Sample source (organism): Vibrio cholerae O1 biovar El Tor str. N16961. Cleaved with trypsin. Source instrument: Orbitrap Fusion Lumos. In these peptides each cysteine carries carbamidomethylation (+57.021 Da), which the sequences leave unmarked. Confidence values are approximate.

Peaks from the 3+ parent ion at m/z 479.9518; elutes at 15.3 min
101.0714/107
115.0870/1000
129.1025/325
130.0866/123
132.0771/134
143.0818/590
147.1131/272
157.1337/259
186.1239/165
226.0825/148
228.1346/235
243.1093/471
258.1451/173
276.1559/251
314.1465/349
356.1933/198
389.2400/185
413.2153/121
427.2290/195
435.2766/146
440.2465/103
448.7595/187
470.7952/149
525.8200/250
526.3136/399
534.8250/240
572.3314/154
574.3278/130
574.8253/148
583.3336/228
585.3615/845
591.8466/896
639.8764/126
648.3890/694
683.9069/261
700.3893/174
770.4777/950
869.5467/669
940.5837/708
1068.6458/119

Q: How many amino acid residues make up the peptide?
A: Residues: 14.

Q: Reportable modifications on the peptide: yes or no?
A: The answer is no.

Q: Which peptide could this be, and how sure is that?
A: AALNQAVGKPVIEK (99%)

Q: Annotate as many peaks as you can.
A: 101.0714: Imm-Q, 115.0870: a2, 129.1025: y1-H2O, 130.0866: y1-NH3, 143.0818: b2, 147.1131: y1, 186.1239: int. GK, 228.1346: int. LN, 243.1093: int. NQ, 258.1451: y2-H2O, 276.1559: y2, 314.1465: int. NQA, 356.1933: int. LNQ, 389.2400: y3, 413.2153: int. NQAV, 427.2290: int. ALNQ, 435.2766: y8++, 470.7952: y9++, 525.8200: y10-H2O++, 526.3136: y10-NH3++, 534.8250: y10++, 583.3336: y11-NH3++, 585.3615: y5, 591.8466: y11++, 639.8764: y12-NH3++, 648.3890: y12++, 683.9069: y13++, 770.4777: y7, 869.5467: y8, 940.5837: y9, 1068.6458: y10

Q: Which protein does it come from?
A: Flagellar protein FliL (VC_2127, Q9KQ74), residues 145 to 158.

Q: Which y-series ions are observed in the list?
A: y1, y2, y3, y5, y7, y8, y9, y10, y11, y12 and y13.